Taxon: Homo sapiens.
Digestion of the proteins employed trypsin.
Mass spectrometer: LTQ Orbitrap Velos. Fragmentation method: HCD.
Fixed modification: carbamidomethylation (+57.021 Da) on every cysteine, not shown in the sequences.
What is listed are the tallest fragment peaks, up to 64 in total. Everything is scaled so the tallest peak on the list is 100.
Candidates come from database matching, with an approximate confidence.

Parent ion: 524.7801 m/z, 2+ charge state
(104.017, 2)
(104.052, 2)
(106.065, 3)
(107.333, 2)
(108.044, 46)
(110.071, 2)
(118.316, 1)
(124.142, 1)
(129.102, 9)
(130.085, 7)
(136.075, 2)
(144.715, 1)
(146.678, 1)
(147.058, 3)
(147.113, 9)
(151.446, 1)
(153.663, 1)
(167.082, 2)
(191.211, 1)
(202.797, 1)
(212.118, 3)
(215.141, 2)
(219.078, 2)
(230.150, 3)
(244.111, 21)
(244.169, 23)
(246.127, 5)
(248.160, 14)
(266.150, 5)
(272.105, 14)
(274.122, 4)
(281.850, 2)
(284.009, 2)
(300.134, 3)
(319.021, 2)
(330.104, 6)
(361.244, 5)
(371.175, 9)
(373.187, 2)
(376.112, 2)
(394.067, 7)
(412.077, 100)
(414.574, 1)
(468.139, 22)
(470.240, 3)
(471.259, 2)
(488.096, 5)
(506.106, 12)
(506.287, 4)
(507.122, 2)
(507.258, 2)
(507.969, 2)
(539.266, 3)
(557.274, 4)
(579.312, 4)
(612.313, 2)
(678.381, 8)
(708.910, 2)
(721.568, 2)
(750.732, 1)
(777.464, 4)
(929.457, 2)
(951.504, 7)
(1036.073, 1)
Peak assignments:
147.11 → y1 +K
248.16 → y2 +T
361.24 → y3 +L
579.31 → y5 +SM
678.38 → y6 +V
951.50 → y8 +CI
371.18 → b3 +PCI
470.24 → b4 +V
557.27 → b5 +S
129.10 → y1-H2O
130.09 → y1-NH3
230.15 → y2-H2O
539.27 → b5-H2O
104.05 → M immonium
First choice: PCIVSMLTK (prob. 0.99)
Modified residues: only the fixed ones; Monoisotopic mass: 1047.5457 Da; Cleavages seen: 7 of 8; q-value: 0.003; Protein match: Caspase-3 (CASP3, P42574); Location: 263-271; Peptide ends: one end was not made by the enzyme